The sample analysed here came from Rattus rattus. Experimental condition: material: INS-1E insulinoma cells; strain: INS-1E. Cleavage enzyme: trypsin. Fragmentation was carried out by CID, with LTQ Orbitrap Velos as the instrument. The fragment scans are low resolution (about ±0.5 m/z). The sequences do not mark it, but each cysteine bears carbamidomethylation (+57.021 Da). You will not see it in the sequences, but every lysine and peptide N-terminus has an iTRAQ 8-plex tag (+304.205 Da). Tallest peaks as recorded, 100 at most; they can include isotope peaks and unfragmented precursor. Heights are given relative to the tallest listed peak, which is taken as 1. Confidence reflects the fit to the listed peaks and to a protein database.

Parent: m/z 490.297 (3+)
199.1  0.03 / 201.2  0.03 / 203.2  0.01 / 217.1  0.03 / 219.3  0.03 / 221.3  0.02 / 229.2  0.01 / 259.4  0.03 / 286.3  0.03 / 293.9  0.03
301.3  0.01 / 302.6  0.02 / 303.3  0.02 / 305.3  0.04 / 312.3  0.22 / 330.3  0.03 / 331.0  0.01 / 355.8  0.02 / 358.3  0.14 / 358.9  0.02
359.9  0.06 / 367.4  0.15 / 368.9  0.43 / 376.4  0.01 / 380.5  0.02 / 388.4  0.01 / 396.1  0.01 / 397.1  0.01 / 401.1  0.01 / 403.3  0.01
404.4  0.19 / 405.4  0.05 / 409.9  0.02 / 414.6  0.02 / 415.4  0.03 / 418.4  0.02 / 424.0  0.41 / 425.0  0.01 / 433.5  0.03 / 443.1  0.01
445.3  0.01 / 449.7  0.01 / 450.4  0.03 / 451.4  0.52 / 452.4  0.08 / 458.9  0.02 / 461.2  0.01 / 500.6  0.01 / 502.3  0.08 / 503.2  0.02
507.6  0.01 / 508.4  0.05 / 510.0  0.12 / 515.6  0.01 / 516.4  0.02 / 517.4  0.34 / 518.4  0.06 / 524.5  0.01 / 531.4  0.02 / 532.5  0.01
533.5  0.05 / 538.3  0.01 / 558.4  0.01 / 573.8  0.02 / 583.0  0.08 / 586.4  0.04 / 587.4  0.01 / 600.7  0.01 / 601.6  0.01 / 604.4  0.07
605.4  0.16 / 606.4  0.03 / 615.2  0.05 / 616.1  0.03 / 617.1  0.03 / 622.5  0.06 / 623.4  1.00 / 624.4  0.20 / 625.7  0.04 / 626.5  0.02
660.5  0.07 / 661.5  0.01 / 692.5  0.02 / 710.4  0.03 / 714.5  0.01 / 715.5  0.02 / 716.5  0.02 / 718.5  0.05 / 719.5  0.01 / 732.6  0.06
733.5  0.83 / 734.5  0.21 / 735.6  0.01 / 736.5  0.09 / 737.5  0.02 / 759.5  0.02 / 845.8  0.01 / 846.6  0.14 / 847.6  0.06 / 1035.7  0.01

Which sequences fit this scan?
LEIVSDGK 0.98

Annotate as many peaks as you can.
[(312.3, "y(3)++"), (355.8, "y(4)++"), (418.4, "b(1)"), (424.0, "b(5)++"), (451.4, "y(1)"), (452.4, "y(1) iso1"), (508.4, "y(2)"), (510.0, "b(7)++"), (517.4, "y(7)-H2O++"), (605.4, "y(3)-H2O"), (623.4, "y(3)"), (624.4, "y(3) iso1"), (660.5, "b(3)"), (661.5, "b(3) iso1"), (710.4, "y(4)"), (759.5, "b(4)"), (846.6, "b(5)"), (847.6, "b(5) iso1")]

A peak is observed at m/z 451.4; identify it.
The ion at m/z 451.4 is y(1), corresponding to the last residue (K), charge 1+.

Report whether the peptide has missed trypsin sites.
No missed cleavages.